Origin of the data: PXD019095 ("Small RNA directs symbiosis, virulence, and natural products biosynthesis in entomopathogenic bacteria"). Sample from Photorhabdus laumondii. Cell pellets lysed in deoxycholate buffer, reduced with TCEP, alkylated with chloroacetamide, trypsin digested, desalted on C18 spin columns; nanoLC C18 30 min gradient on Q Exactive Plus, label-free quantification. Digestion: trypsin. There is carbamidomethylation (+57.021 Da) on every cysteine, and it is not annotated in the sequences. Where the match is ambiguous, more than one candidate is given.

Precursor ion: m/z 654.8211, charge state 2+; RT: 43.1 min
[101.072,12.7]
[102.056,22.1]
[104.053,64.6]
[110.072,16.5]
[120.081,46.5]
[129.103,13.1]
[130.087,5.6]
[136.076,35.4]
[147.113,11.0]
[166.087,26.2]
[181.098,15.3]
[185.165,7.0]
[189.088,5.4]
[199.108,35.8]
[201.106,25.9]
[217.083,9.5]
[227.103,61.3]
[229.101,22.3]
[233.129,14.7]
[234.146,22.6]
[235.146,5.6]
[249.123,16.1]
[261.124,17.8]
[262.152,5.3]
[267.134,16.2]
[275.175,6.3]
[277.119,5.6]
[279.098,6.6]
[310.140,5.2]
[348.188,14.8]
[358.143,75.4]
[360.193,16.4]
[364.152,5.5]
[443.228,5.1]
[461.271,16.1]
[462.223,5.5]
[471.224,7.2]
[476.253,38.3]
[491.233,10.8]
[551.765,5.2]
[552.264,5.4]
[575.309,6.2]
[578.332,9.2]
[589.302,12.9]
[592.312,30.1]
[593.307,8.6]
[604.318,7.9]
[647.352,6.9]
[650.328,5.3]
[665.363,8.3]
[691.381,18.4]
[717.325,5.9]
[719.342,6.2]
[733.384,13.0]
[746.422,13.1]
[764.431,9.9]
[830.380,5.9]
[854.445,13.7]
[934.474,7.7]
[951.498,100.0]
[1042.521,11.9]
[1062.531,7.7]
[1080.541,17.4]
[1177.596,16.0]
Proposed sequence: MPEPYVMLNSK - secure
Modified residues: none
Monoisotopic mass: 1307.6254 Da
Precursor error: +1.7 ppm
Intensity explained: 70%
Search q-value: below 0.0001
Protein: NADH-quinone oxidoreductase (nuoG, A0A6L9JWE0)
Position in protein: 835-845
Taxon: Photorhabdus laumondii
Precursor neutral mass: 1307.628 Da
Explained peaks:
102.056	imm. E
104.053	imm. M
129.103	y1-H2O
130.087	y1-NH3
136.076	imm. Y
147.113	y1
199.108	int(PE-CO)
201.106	a2
227.103	int(PE)
229.101	b2
233.129	int(PY-CO)
234.146	y2
235.146	y2 isotope
261.124	int(PY)
348.188	y3
358.143	b3
360.193	int(PYV)
461.271	y4
476.253	y8^2
491.233	int(PYVM)
589.302	y10^2
592.312	y5
593.307	y5 isotope
604.318	int(PYVML)
691.381	y6
717.325	b6
854.445	y7
934.474	y8-NH3
951.498	y8
1062.531	y9-H2O
1080.541	y9
1177.596	y10